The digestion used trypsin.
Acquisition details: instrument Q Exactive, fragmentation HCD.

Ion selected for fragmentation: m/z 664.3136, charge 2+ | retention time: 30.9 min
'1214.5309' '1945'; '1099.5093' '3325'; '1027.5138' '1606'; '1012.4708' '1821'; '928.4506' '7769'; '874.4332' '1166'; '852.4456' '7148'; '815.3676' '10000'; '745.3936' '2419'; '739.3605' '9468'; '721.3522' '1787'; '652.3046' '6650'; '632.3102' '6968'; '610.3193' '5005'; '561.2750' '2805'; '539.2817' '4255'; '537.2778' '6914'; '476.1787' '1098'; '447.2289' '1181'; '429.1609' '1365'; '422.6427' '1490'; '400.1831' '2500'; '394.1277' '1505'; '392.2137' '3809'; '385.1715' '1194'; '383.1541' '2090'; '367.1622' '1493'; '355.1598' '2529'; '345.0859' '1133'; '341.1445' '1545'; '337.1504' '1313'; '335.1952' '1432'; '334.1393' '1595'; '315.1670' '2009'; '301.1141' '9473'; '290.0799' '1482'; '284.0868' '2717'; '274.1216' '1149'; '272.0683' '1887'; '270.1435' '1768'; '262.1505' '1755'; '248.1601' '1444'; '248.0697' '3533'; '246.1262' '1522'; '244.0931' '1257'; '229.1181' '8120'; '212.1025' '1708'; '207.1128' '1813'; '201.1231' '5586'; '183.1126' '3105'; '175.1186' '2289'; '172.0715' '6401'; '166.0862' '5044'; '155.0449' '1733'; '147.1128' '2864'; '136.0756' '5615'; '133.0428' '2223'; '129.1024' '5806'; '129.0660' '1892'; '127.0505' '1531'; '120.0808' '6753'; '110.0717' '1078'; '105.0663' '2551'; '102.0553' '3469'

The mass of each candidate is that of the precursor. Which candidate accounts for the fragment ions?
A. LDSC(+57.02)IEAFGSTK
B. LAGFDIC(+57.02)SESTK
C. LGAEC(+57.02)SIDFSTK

Answer: A, LDSC(+57.02)IEAFGSTK.

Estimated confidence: secure, 99%
Peak labels:
147.1128  y1
248.1601  y2
335.1952  y3
392.2137  y4
539.2817  y5
610.3193  y6
739.3605  y7
852.4456  y8
1012.4708  y9
1099.5093  y10
1214.5309  y11
229.1181  b2
476.1787  b4
129.1024  y1-18
721.3522  y7-18
201.1231  a2
102.0553  imm(E)
120.0808  imm(F)
133.0428  imm(C(cam))